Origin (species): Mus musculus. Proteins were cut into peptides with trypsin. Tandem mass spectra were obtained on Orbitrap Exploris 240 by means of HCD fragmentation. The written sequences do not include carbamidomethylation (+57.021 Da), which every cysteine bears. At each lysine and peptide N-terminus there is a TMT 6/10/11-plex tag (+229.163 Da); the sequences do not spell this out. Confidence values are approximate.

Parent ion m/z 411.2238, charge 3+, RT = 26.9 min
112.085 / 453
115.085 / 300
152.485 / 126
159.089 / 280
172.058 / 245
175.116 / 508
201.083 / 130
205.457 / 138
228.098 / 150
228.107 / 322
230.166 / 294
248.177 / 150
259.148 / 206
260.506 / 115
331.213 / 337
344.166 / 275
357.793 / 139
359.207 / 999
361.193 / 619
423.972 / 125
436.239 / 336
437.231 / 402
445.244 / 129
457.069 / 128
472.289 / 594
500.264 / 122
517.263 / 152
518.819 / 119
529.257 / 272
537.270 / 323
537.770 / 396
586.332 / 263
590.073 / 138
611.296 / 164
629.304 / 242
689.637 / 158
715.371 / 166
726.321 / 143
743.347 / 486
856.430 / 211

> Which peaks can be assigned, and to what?
y1 +R at 175.116; y2 +W at 361.193; y3++ +R at 259.148; y6++ +LNE at 437.231; b1 +E at 359.207; b2 +L at 472.289; b3 +N at 586.332; b4 +E at 715.371; b5++ +R at 436.239; y2-NH3 at 344.166; y3-NH3 at 500.264; y4-NH3 at 629.304; y5-NH3 at 743.347; y6-NH3 at 856.430; a1 at 331.213; immonium R-NH3 at 112.085; immonium W at 159.089; tag ion at 230.166

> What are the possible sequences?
{"ELNERWR": 0.99}

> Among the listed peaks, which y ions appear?
y1, y2, y3 and y6.

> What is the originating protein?
Spectrin alpha chain, non-erythrocytic 1 (Sptan1, P16546), residues 1210 to 1216.